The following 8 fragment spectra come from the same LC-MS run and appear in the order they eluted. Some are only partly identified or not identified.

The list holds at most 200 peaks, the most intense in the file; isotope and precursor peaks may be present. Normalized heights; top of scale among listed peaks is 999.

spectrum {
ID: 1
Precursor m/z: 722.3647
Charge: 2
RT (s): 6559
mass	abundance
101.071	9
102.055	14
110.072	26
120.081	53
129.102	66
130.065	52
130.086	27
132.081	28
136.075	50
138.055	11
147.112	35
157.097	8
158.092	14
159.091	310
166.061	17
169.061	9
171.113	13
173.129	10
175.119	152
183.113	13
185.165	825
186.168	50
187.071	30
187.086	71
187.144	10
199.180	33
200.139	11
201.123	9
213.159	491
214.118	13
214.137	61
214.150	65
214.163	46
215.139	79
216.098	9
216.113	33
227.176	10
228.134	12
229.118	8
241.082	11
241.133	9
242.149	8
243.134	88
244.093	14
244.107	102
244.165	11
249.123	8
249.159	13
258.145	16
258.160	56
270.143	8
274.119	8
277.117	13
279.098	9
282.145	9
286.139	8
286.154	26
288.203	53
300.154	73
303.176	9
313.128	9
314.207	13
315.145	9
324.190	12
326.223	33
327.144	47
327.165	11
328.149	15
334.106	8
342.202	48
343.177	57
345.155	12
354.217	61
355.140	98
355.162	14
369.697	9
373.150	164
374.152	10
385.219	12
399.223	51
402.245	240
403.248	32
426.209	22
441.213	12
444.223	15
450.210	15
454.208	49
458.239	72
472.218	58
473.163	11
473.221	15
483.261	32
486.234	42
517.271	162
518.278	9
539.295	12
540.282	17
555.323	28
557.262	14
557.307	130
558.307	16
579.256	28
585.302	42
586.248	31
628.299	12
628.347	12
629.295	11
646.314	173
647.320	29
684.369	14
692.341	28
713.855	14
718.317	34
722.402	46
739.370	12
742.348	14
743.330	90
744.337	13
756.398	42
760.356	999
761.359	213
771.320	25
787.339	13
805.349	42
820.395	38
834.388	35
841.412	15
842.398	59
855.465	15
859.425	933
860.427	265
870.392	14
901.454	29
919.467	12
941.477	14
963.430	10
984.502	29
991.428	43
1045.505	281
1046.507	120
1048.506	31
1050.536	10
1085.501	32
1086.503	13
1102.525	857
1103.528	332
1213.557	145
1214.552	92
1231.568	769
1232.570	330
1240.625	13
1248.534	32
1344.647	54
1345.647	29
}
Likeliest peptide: no confident match

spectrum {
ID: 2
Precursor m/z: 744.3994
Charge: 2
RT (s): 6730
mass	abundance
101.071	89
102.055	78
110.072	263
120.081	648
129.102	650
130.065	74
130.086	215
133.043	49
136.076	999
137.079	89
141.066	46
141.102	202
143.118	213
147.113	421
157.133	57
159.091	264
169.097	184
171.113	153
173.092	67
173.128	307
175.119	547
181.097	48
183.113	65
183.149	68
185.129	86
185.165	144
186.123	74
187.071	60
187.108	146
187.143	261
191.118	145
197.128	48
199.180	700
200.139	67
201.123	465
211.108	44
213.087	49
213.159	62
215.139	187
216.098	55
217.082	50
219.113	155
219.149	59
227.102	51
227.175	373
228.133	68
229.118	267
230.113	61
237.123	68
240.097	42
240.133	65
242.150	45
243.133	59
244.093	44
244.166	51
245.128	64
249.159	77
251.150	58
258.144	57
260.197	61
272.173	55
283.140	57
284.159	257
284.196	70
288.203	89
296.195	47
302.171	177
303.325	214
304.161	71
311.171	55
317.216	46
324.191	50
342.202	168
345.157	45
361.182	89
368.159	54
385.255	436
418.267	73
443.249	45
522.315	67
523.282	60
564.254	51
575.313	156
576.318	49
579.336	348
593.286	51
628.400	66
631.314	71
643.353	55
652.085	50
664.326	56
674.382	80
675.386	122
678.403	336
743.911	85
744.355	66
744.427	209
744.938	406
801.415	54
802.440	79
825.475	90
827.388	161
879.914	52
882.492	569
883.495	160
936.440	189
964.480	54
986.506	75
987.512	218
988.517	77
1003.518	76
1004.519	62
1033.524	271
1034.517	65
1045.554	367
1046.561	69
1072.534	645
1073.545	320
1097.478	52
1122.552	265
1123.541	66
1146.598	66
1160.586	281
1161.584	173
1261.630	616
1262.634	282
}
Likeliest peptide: ILTDYGFVGHPLR
Estimated confidence: 90%
Other candidates: none found
Mods: none
Molecular formula: C70H106N18O18
Theoretical neutral mass: 1486.7932 Da
Peak labels: y1 +R 175.119 | y2 +L 288.203 | y3 +P 385.255 | y4 +H 522.315 | y5 +G 579.336 | y6 +V 678.403 | y7 +F 825.475 | y8 +G 882.492 | y9 +Y 1045.554 | y9++ 523.282 | y10 +D 1160.586 | y11 +T 1261.630 | y11++ 631.314 | b2 +IL 227.175 | b4 +TD 443.249 | a2 199.180 | internal YGF 368.159 | imm. H 110.072 | imm. F 120.081 | imm. Y 136.076 | imm. Y M+1 137.079 | y8 M+1 883.495 | y9 M+1 1046.561 | y10 M+1 1161.584 | y11 M+1 1262.634

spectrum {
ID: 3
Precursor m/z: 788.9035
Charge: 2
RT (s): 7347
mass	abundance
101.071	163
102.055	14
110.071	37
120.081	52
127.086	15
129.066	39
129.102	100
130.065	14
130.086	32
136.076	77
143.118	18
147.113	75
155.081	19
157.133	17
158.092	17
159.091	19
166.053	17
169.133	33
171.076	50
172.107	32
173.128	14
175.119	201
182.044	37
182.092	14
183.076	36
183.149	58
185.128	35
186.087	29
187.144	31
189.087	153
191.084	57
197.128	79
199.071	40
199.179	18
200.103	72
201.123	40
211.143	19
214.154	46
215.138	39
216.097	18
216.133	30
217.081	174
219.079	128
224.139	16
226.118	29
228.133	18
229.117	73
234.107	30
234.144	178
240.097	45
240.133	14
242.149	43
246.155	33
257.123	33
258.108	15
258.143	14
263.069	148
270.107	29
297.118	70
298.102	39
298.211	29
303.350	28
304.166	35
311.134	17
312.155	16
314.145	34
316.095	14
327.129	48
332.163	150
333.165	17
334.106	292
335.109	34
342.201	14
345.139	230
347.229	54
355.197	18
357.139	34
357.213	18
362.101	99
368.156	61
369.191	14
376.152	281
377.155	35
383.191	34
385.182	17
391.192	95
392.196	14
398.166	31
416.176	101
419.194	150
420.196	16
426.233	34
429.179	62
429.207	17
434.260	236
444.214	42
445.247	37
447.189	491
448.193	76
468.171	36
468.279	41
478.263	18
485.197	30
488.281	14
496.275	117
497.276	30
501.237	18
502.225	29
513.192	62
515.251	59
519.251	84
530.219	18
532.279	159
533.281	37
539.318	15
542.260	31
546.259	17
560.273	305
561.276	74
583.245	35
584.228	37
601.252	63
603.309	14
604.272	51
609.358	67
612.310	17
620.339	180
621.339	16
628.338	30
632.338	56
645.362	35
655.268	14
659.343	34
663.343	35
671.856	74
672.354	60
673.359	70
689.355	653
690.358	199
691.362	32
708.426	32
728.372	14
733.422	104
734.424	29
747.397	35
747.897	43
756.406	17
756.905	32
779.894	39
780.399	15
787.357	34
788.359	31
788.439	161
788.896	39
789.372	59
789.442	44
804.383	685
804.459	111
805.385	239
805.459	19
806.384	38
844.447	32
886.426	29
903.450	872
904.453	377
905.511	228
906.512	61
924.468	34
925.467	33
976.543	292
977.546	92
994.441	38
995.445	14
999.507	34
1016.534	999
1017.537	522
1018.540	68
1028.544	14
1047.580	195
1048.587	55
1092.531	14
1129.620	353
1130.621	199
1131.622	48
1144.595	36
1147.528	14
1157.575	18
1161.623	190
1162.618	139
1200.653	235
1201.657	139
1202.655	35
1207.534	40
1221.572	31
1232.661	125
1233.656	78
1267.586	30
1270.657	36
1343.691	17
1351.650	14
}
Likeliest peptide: IDM[+15.9949]ALLVDGLQSER via the M+1 peak
Estimated confidence: 90%
Other candidates: none found
Mods: oxidation on M3
Molecular formula: C66H114N18O24S
Theoretical neutral mass: 1574.7974 Da
Peak labels: y1 +R 175.119 | y3 +SE 391.192 | y4 +Q 519.251 | y5 +L 632.338 | y6 +G 689.355 | y7 +D 804.383 | y8 +V 903.450 | y9 +L 1016.534 | y10 +L 1129.620 | y11 +A 1200.653 | b2 +ID 229.117 | b3 +M[+15.9949] 376.152 | b4 +A 447.189 | b5 +L 560.273 | b6 +L 673.359 | y1-NH3 158.092 | y4-H2O 501.237 | y4-NH3 502.225 | y8-NH3 886.426 | y9-NH3 999.507 | b3-CH4SO 312.155 | b4-CH4SO 383.191 | b4-H2O 429.179 | b5-CH4SO 496.275 | b5-H2O 542.260 | b6-CH4SO 609.358 | b7-CH4SO 708.426 | a2 201.123 | a4 419.194 | a5 532.279 | a6 645.362 | p-CH4SO++ 756.406 | p-NH3++ 779.894 | internal AL-CO 157.133 | internal AL 185.128 | internal SE-CO 189.087 | internal M[+15.9949]A-CO 191.084 | internal SE-H2O 199.071 | internal LQ-CO 214.154 | internal QS 216.097 | internal SE 217.081 | internal M[+15.9949]A 219.079 | internal LQ 242.149 | internal DM[+15.9949] 263.069 | internal ALL 298.211 | internal QSE-H2O 327.129 | internal M[+15.9949]AL 332.163 | internal DM[+15.9949]A 334.106 | internal QSE 345.139 | internal M[+15.9949]ALL 445.247 | imm. Q 101.071 | imm. E 102.055 | internal M[+15.9949]AL M+1 333.165 | internal DM[+15.9949]A M+1 335.109 | b3 M+1 377.155 | y3 M+1 392.196 | a4 M+1 420.196 | b4 M+1 448.193 | b5-CH4SO M+1 497.276 | a5 M+1 533.281 | b5 M+1 561.276 | y6 M+1 690.358 | y6 M+2 691.362 | p-CH4SO++ M+1 756.905 | p-NH3++ M+1 780.399 | y7 M+1 805.385 | y7 M+2 806.384 | y8 M+1 904.453 | y9 M+1 1017.537 | y9 M+2 1018.540 | y10 M+1 1130.621 | y10 M+2 1131.622 | y11 M+1 1201.657 | y11 M+2 1202.655

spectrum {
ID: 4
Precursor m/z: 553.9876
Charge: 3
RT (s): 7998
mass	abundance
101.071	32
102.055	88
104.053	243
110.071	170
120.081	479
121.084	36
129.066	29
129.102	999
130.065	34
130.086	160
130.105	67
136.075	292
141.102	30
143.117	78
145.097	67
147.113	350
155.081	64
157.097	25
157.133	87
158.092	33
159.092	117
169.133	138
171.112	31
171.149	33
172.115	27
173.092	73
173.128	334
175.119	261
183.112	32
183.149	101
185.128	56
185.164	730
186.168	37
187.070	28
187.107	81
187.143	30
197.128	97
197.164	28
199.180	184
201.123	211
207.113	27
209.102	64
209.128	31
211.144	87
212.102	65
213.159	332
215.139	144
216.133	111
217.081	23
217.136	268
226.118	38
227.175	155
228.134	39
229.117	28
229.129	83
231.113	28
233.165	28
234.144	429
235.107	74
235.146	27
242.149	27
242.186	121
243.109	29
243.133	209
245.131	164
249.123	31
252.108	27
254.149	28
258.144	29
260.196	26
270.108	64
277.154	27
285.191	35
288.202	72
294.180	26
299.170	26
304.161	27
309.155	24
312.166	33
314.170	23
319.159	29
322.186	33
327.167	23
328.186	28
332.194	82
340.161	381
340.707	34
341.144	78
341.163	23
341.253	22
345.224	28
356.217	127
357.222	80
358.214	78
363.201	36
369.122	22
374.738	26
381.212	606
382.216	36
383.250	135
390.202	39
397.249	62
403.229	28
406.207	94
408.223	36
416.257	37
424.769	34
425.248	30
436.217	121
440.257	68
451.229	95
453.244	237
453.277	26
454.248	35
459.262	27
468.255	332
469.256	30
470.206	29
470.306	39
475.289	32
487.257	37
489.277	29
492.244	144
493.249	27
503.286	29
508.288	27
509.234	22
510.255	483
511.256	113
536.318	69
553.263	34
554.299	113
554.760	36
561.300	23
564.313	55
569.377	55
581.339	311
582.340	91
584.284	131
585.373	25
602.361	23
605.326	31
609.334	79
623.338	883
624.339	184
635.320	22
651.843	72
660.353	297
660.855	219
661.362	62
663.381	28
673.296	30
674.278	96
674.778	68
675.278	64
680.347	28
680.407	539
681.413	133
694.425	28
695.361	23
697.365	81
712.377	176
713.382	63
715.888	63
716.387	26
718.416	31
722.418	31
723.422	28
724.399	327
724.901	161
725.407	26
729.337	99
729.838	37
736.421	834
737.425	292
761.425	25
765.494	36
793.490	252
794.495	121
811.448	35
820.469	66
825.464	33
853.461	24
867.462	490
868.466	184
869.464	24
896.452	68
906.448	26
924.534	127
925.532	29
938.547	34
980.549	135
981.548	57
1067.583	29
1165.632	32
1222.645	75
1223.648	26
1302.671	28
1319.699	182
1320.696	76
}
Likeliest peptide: unknown

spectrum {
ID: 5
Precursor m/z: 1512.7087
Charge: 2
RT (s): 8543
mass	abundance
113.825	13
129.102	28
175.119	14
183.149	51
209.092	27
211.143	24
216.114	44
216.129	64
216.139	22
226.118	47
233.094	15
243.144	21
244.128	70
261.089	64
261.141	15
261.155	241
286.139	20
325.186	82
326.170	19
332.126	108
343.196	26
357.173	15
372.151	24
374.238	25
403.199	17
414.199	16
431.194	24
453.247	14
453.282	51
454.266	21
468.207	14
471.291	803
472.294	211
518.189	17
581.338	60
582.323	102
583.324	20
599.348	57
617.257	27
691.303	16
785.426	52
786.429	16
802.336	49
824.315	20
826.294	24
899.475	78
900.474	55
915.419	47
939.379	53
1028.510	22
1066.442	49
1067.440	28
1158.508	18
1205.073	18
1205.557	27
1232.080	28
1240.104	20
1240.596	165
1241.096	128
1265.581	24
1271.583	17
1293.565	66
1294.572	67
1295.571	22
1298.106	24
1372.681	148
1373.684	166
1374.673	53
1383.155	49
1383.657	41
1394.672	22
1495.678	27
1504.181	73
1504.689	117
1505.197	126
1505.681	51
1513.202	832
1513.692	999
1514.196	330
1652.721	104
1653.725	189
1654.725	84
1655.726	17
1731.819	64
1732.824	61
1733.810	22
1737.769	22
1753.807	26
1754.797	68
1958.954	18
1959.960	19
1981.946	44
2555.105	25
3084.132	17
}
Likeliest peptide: MEAVDAGQIEGGLPFDGSSIENWQPINK plus a sodium ion in place of a proton (+21.982 Da), site not determined
Estimated confidence: 90%
Other candidates: none found
Peak labels: y2 +NK 261.155 | y3 +I 374.238 | y4 +P 471.291 | y5 +Q 599.348 | y6 +W 785.426 | y7 +N 899.475 | y8 +E 1028.510 | y12 1372.681 | y15 +PFD 1731.819 | y18 +GGL 1958.954 | b2 +ME 261.089 | b3 +A 332.126 | b4 +V 431.194 | b6 +DA 617.257 | b8 +GQ 802.336 | b9 +I 915.419 | b10 +E[+21.9819] 1066.442 | b13 +GGL 1293.565 | b16 +PFD 1652.721 | y1-H2O 129.102 | y2-H2O 243.144 | y2-NH3 244.128 | y4-H2O 453.282 | y4-NH3 454.266 | y5-NH3 582.323 | a2 233.094 | a4 403.199 | a13 1265.581 | p-NH3++ 1504.181 | internal LP-CO 183.149 | internal LP 211.143 | internal QP 226.118 | internal AVD 286.139 | internal PIN 325.186 | internal IEN 357.173 | internal DAGQ 372.151 | internal QPIN 453.247 | y4 M+1 472.294 | y5-NH3 M+1 583.324 | y6 M+1 786.429 | y7 M+1 900.474 | b10 M+1 1067.440 | b13 M+1 1294.572 | b13 M+2 1295.571 | y12 M+1 1373.684 | p-NH3++ M+1 1504.689 | p-NH3++ M+2 1505.197 | b16 M+1 1653.725 | b16 M+2 1654.725 | b16 M+3 1655.726 | y15 M+1 1732.824 | y18 M+1 1959.960

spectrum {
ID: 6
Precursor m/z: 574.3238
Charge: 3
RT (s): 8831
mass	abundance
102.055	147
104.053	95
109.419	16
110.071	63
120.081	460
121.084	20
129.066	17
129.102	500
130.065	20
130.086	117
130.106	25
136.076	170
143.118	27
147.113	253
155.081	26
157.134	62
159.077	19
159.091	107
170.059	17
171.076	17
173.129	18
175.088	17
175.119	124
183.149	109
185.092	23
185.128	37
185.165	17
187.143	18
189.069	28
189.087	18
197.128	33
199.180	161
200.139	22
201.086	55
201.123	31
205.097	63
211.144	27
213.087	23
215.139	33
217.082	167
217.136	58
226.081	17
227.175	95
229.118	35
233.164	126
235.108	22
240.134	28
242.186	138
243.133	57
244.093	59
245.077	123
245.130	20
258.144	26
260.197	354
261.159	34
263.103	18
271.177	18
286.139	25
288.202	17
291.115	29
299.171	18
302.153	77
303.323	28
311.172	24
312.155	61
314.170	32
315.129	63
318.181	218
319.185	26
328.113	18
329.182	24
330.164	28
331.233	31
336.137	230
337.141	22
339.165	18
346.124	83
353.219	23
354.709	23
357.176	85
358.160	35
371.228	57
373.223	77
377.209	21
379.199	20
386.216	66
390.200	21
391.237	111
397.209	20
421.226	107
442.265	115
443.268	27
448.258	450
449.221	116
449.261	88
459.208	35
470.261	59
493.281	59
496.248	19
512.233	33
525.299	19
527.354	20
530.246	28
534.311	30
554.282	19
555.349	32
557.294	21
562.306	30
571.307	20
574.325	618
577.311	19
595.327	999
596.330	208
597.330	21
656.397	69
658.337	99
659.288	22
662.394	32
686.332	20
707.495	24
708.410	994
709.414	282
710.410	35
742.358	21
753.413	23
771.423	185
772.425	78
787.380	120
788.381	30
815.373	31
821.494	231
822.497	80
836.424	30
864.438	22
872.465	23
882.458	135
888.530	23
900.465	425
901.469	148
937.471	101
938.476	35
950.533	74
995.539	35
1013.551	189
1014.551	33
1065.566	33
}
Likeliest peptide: IKEALTDEILFGELK via the M+2 peak
Estimated confidence: 99%
Other candidates: none found
Mods: none
Molecular formula: C79H131N17O25
Theoretical neutral mass: 1717.9502 Da
Peak labels: y1 +K 147.113 | y2 +L 260.197 | b2 +IK 242.186 | b3 +E 371.228 | b4 +A 442.265 | b5 +L 555.349 | b6 +T 656.397 | b7 +D 771.423 | b7++ 386.216 | b8 +E 900.465 | b9 +I 1013.551 | y1-H2O 129.102 | y1-NH3 130.086 | b3-H2O 353.219 | b7-H2O 753.413 | b7-H2O++ 377.209 | b8-H2O 882.458 | b9-H2O 995.539 | a5 527.354 | internal KEA-H2O 311.172 | internal LTD-H2O 312.155 | internal EAL 314.170 | internal LFG 318.181 | internal TDE-H2O 328.113 | internal KEA 329.182 | internal LTD 330.164 | internal TDE 346.124 | internal DEI 358.160 | internal LTDE 459.208 | imm. E 102.055 | imm. F 120.081 | imm. F M+1 121.084 | y1-H2O M+1 130.106 | internal LFG M+1 319.185 | b4 M+1 443.268 | b7 M+1 772.425 | b8 M+1 901.469 | b9 M+1 1014.551

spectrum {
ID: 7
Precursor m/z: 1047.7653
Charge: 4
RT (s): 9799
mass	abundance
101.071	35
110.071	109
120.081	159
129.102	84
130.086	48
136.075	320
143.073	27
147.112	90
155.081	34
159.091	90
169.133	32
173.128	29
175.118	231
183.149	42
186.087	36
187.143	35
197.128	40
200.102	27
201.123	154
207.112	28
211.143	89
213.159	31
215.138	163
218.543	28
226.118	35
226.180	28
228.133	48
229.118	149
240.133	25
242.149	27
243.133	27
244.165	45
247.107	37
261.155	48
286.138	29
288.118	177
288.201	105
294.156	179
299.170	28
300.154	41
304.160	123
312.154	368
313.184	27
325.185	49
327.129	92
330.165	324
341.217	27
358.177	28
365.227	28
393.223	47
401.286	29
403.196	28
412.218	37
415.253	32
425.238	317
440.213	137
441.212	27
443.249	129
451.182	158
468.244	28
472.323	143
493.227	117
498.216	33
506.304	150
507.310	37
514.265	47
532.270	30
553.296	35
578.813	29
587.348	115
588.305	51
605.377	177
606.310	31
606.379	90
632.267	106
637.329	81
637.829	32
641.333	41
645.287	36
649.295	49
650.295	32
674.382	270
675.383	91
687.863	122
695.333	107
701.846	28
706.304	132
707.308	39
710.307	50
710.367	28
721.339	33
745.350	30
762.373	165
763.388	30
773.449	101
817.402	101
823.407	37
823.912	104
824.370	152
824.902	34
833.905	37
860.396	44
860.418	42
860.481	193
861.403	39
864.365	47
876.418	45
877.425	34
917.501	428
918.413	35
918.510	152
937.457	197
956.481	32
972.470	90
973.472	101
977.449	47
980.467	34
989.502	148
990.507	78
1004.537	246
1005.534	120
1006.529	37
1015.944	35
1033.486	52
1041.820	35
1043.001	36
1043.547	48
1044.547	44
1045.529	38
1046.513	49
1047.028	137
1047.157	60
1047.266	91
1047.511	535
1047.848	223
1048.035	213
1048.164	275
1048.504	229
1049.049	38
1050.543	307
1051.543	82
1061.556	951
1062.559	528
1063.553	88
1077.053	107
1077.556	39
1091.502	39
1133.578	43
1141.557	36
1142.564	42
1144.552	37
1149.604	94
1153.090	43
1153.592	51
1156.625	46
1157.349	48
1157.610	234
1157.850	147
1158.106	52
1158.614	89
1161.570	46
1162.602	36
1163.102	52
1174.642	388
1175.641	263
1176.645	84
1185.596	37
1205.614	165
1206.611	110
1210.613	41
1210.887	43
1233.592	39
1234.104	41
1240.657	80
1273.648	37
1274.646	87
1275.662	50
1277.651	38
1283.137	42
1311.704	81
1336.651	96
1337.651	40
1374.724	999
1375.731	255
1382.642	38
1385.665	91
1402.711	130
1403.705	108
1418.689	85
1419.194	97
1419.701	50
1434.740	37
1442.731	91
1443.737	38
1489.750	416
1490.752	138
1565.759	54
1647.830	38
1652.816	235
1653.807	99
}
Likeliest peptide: no reliable match

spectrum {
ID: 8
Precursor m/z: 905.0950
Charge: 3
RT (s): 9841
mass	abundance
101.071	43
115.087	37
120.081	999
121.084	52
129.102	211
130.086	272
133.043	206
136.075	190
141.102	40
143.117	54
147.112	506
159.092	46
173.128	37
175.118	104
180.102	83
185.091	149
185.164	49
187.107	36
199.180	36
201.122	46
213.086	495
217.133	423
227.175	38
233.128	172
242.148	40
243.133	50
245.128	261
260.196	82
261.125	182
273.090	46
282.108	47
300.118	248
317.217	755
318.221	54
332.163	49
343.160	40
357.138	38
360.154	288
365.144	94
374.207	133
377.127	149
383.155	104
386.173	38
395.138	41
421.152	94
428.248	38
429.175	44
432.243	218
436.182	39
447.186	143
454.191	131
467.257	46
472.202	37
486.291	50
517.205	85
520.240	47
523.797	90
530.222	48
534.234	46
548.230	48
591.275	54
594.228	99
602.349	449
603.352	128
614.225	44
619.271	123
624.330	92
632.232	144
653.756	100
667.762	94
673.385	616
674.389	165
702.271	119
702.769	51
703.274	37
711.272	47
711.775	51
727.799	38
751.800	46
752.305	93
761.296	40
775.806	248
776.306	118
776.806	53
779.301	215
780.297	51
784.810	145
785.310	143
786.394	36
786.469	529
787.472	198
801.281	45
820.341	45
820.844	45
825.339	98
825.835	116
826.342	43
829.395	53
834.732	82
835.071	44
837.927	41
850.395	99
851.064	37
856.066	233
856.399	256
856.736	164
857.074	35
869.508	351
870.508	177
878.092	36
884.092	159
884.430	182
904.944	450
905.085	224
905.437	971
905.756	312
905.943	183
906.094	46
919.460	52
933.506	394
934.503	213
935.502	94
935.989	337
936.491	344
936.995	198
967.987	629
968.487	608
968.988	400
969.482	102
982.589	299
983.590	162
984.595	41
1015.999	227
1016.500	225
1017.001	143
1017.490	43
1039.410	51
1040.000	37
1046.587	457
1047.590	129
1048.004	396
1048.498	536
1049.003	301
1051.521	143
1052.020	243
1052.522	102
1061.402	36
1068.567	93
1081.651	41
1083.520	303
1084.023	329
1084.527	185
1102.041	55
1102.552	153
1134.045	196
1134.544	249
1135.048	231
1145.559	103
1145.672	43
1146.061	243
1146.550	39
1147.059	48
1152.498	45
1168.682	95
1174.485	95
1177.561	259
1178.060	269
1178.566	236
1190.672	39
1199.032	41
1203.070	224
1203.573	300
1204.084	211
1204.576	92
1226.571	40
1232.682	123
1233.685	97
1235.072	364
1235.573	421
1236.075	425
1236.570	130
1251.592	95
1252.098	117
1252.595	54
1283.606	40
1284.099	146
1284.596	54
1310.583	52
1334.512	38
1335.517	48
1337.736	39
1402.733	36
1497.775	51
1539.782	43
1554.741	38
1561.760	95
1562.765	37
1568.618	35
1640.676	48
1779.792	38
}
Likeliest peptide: not identified

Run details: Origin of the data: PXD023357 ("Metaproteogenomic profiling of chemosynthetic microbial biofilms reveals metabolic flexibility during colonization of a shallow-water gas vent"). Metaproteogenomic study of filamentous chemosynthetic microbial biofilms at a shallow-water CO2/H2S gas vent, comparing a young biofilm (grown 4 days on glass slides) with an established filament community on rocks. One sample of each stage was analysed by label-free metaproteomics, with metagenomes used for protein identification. Sample details: organism: microbial mat metagenome (Epsilon- and Gammaproteobacteria); material: filamentous microbial biofilm; setting: shallow-water marine gas vent, about 3 m depth; extract: total protein, Laemmli buffer and urea, in-gel trypsin digest; method: label-free nanoLC-MS/MS, C18, Q Exactive HF, data-dependent acquisition. Proteolysis was carried out with trypsin.